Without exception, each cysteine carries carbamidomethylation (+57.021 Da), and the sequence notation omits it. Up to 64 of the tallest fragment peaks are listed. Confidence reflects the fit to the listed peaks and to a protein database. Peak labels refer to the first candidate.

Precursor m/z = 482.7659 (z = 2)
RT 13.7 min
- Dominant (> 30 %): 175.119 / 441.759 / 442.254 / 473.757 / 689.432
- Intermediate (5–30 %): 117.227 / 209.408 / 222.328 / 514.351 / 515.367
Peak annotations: 175.119 (y1 +R), 515.367 (y4 +LVK), 689.432 (y6 +SS), 473.757 (p-H2O 2+)
Match: QM(ox)SSLVKR
Est. probability: 0.90
PTMs: oxidation on M2
Elemental formula: C39H73N13O13S
Explained intensity: 49%
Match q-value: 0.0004
Protein: Dihydrolipoyl dehydrogenase (BATR1942_05075, A0ABM5LVS4)
Residues: 218-225
Observed mass: 963.517 Da
Order not shown by the fragments: Q1-M2, L5-K7

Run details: Source species: Bacillus atrophaeus ATCC 9372. Experimental condition: strain: ATCC 9372; material: spores; extract: SDS-PAGE single band, trypsin digest. Digestion enzyme: trypsin. Data acquired on Q Exactive HF.